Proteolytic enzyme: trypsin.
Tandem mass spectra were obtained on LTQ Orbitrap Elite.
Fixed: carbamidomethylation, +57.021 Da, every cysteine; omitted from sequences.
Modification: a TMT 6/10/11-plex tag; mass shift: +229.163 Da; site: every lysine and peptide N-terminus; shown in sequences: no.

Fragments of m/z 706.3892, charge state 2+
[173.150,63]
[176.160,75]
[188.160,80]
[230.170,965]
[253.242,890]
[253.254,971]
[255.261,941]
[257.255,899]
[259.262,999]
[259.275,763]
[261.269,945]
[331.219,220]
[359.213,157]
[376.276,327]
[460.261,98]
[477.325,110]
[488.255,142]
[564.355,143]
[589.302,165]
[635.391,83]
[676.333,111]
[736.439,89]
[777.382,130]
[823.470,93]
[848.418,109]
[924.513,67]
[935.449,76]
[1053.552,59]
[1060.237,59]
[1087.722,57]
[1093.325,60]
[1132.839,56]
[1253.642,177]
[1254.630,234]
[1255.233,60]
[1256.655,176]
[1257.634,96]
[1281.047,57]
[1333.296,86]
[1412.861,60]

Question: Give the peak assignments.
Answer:
* 376.276 = y1 +K
* 477.325 = y2 +T
* 564.355 = y3 +S
* 635.391 = y4 +A
* 736.439 = y5 +T
* 823.470 = y6 +S
* 924.513 = y7 +T
* 1053.552 = y8 +E
* 359.213 = b1 +E
* 488.255 = b2 +E
* 589.302 = b3 +T
* 676.333 = b4 +S
* 777.382 = b5 +T
* 848.418 = b6 +A
* 935.449 = b7 +S
* 331.219 = a1
* 460.261 = a2
* 230.170 = cleaved tag

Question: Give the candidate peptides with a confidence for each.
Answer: EETSTASTK (0.99)

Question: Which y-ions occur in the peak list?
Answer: y1, y2, y3, y4, y5, y6, y7 and y8.

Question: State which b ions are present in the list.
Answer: b1, b2, b3, b4, b5, b6 and b7.

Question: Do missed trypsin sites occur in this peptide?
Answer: Zero.